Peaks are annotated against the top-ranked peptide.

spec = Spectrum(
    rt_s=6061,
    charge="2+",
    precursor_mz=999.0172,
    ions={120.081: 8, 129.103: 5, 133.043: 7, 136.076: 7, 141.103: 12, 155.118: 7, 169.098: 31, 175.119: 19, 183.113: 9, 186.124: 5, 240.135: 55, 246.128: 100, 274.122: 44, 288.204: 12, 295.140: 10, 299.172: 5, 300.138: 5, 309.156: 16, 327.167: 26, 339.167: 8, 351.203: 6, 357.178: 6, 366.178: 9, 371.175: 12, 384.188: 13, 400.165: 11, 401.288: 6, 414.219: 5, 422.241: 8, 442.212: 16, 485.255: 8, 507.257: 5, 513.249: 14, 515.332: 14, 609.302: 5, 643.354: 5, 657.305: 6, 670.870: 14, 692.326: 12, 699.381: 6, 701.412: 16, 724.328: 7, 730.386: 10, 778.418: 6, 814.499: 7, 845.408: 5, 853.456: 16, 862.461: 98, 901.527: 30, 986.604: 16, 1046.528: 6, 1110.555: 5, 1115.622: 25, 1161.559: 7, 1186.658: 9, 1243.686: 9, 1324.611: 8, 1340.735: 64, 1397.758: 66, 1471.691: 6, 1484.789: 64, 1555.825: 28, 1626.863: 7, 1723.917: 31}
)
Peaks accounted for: y1 +R = 175.119, y2 +L = 288.204, y3 +I = 401.288, y4 +N = 515.332, y5 +W = 701.412, y6 +L = 814.499, y7 +S = 901.527, y9 +DV = 1115.622, y10 +A = 1186.658, y11 +G = 1243.686, y12 +P = 1340.735, y12^2 = 670.870, y13 +G = 1397.758, y13^2 = 699.381, y14 +S = 1484.789, y15 +A = 1555.825, y15^2 = 778.418, y16 +A = 1626.863, y17 +P = 1723.917, y17^2 = 862.461, b2 +C(cam)L = 274.122, b3 +P = 371.175, b4 +A = 442.212, b5 +A = 513.249, b7 +SG = 657.305, y17-H2O^2 = 853.456, a1 = 133.043, a2 = 246.128, a4 = 414.219, a5 = 485.255, int PA-CO = 141.103, int PA = 169.098, int PAA = 240.135, int PAAS = 327.167, int PAASG = 384.188
Leading candidate: C(cam)LPAASGPGADVSLWNILR
Probability correct: 99%
Modified residues: carbamidomethylation on C1
Formula: C88H141N25O26S
Theoretical neutral mass: 1996.0200 Da
Explained intensity: 80%
Cleavages seen: 16 of 18
Observed mass: 1996.020 Da
Order not shown by the fragments: C1-L2, D11-V12

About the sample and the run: The sample analysed here came from Homo sapiens. Experimental condition: material: bladder tissue; method: LC-MS/MS, Q Exactive HF. Proteolytic enzyme: trypsin. The peptide ions were fragmented by HCD.